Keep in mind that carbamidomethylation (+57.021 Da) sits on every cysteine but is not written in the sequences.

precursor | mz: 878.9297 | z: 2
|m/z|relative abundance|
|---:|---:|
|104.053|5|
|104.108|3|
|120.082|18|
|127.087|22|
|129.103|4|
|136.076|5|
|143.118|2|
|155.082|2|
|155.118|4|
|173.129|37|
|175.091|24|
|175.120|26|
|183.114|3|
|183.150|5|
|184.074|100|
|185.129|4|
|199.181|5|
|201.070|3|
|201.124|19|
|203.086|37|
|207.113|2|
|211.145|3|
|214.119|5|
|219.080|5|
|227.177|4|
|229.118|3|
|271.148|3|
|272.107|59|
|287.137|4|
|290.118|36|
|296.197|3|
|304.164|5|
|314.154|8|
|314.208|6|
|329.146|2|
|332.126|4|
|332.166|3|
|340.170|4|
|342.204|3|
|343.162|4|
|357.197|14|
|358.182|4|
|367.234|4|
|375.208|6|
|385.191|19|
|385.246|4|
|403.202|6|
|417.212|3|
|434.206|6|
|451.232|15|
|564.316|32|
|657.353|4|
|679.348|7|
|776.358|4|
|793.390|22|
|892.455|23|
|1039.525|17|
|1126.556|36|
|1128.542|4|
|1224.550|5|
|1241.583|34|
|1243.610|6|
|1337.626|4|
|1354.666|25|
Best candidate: AMSILN[Deamidated]SFVNDIFER - very strong
Chemical formula: C78H121N19O25S
Calculated monoisotopic mass: 1755.8502 Da
Explained intensity: 73%
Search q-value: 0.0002
Annotated peaks: imm(M) at 104.053 | imm(F) at 120.082 | internal SI-CO at 173.129 | a2+ at 175.091 | y1+ at 175.120 | internal SI-H2O at 183.114 | internal IL-CO at 199.181 | internal MS-H2O at 201.070 | internal SI at 201.124 | b2+ at 203.086 | internal VN at 214.119 | internal MS at 219.080 | internal IL at 227.177 | internal LN[Deamidated] at 229.118 | b3-H2O+ at 272.107 | y2-NH3+ at 287.137 | b3+ at 290.118 | internal SIL-H2O at 296.197 | y2+ at 304.164 | internal MSI-H2O at 314.154 | internal SIL at 314.208 | internal VND at 329.146 | internal MSI at 332.166 | internal ILN[Deamidated] at 342.204 | internal NDI at 343.162 | a4+ at 375.208 | b4-H2O+ at 385.191 | b4+ at 403.202 | y3-NH3+ at 434.206 | y3+ at 451.232 | y4+ at 564.316 | y5+ at 679.348 | y6-NH3+ at 776.358 | y6+ at 793.390 | y7+ at 892.455 | y8+ at 1039.525 | y9+ at 1126.556 | y10-NH3+ at 1224.550 | y10+ at 1241.583 | y11+ at 1354.666

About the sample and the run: The biological source of the sample is Neurospora crassa. Conditions of this sample: strain: FGSC 2489; genotype: wild type; medium: Vogel's salts, pre-grown on 2% sucrose; treatment: D-xylose; dose: 2 mM; time: 2 minute. Proteolytic enzyme: trypsin. The instrument was Q Exactive.